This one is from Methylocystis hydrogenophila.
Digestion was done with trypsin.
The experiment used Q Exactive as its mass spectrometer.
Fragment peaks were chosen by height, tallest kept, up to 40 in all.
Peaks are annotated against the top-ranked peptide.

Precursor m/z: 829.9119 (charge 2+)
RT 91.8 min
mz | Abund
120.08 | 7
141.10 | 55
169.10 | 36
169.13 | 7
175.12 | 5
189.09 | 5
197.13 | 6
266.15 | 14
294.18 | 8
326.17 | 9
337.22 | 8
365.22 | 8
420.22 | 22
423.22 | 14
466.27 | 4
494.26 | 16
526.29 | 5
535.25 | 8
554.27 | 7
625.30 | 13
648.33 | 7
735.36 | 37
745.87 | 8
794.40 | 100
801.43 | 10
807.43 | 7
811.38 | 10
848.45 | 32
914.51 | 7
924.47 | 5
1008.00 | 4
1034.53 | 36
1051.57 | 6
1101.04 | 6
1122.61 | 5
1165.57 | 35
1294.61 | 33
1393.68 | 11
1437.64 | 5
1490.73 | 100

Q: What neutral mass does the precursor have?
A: 1657.809 Da; that is (m/z − 1.00728) times 2.

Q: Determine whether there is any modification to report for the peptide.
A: None to report.

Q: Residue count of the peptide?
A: Its length is 15 residues.

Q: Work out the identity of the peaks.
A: {"175.12": "y1", "420.22": "y4", "535.25": "y5", "648.33": "y6", "735.36": "y7", "848.45": "y8", "1034.53": "y9", "1165.57": "y10", "1294.61": "y11", "1393.68": "y12", "1490.73": "y13", "745.87": "y13++", "794.40": "y14++", "169.10": "b2", "266.15": "b3", "365.22": "b4", "494.26": "b5", "625.30": "b6", "811.38": "b7", "924.47": "b8", "141.10": "a2", "337.22": "a4", "466.27": "a5", "169.13": "internal-PV-CO", "189.09": "internal-ST", "197.13": "internal-PV", "294.18": "internal-PPV", "326.17": "internal-PVE", "423.22": "internal-PPVE", "554.27": "internal-PPVEM"}

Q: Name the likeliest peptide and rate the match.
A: APPVEMWISIDSTGR
Match confidence: very strong